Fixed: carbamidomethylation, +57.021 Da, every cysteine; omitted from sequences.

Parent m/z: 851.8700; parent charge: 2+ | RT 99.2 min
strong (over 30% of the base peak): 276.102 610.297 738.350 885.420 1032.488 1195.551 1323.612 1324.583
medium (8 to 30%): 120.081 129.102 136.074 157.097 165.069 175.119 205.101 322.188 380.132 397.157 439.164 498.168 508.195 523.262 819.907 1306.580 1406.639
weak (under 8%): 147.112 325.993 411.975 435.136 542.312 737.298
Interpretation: TMM[+15.9949]QYFFQSSNFR
Estimated probability: 90%
Not ruled out: TM[+15.9949]MQYFFQSSNFR (confidence 10%)
The peaks do not settle the modification site.
Mods: oxidation on M3
Molecular formula: C76H107N19O22S2
Matched intensity: 76%
Bonds covered: 9 of 12
From protein: CotJC protein (BATR1942_10415, A0ABM5LYM1)
Organism: Bacillus atrophaeus
Observed mass: 1701.725 Da
Interpreted peaks (first sequence): 120.08 = imm. F, 136.07 = imm. Y, 175.12 = y1, 205.10 = a2, 276.10 = M[+15.9949]Q internal, 322.19 = y2, 380.13 = b3, 439.16 = M[+15.9949]QY internal, 508.20 = b4, 523.26 = y4, 610.30 = y5, 738.35 = y6, 885.42 = y7, 1032.49 = y8, 1195.55 = y9, 1306.58 = y10-NH3, 1323.61 = y10

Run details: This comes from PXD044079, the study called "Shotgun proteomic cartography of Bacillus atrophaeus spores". Biological source: Bacillus atrophaeus ATCC 9372. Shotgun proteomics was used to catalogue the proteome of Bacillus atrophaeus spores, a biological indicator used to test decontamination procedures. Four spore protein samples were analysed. Sample details: strain: ATCC 9372; material: spores; extract: SDS-PAGE single band, trypsin digest. The proteins underwent trypsin digestion. For these measurements the instrument was Q Exactive HF.